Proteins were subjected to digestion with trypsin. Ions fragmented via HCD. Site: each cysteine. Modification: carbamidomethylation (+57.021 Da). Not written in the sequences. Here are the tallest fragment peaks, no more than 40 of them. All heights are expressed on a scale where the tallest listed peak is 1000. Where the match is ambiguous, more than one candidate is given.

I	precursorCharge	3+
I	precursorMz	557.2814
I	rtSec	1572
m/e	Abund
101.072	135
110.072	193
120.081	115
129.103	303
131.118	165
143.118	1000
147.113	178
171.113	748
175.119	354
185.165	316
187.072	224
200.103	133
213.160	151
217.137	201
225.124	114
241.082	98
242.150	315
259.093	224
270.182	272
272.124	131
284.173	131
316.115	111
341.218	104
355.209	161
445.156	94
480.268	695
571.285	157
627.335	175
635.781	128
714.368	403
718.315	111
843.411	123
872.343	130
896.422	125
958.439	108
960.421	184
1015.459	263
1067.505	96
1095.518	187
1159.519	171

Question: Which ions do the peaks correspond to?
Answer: 147.113 = y1+ +K, 284.173 = y2+ +H, 355.209 = y3+ +A, 571.285 = y5+ +SE, 718.315 = y6+ +M[Oxidation], 960.421 = y8+ +NQ, 1159.519 = y10+ +AQ, 171.113 = b2+ +AV, 270.182 = b3+ +V, 129.103 = y1-H2O+, 896.422 = y8-CH4SO+, 1095.518 = y10-CH4SO+, 635.781 = y11-NH3++, 143.118 = a2+, 341.218 = VLQ internal, 101.072 = immonium Q, 110.072 = immonium H

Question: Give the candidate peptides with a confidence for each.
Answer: AVVLQAQNQM[Oxidation]SEAHK [99%]

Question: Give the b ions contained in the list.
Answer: b2 and b3.

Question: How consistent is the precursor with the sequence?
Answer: Taking 557.2824 as the calculated m/z, the error equals -1.8 ppm.

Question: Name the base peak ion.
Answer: The signal at m/z 143.118 corresponds to a2+, namely the first 2 residues (AV), charge 1+, minus CO.